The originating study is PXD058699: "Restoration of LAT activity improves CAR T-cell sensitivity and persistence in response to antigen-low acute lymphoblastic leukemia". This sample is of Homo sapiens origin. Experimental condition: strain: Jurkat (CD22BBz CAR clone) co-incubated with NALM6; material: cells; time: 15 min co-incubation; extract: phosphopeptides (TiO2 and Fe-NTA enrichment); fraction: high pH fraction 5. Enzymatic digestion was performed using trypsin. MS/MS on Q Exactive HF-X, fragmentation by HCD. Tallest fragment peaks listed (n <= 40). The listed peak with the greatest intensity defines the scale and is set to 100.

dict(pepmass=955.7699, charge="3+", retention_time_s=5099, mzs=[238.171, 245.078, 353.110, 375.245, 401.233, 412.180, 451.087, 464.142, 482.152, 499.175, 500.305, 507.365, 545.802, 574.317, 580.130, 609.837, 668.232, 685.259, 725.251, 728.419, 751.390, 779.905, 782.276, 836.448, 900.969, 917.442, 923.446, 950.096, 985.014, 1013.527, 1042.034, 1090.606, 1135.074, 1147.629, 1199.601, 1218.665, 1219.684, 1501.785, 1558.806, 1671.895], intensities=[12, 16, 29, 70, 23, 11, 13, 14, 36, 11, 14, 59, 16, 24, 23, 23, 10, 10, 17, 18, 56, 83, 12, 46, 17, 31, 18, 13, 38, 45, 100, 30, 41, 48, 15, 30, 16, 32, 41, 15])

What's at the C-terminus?
R, arginine.

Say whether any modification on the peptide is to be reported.
Yes. On the peptide: phosphorylation on S3, a SILAC label on K24 and a heavy SILAC label on R27.

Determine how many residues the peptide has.
27 residues.

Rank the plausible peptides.
  QGS(+79.97)DEWGGPAELGPGEAGPGWQDK(+4.03)PPR(+6.02), firm

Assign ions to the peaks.
internal-DE 245.078
y3 375.245
b4-NH3 451.087
b5-H3PO4 499.175
y4 507.365
y9(2+) 545.802
y10(2+) 574.317
b5-NH3 580.130
y11(2+) 609.837
b6-H3PO4 685.259
y14(2+) 751.390
y15(2+) 779.905
y16(2+) 836.448
y17(2+) 900.969
precursor-NH3(3+) 950.096
y19(2+) 985.014
y20(2+) 1013.527
y21(2+) 1042.034
y9 1090.606
y22(2+) 1135.074
y10 1147.629
y23(2+) 1199.601
y11 1218.665
y14 1501.785
y15 1558.806
y16 1671.895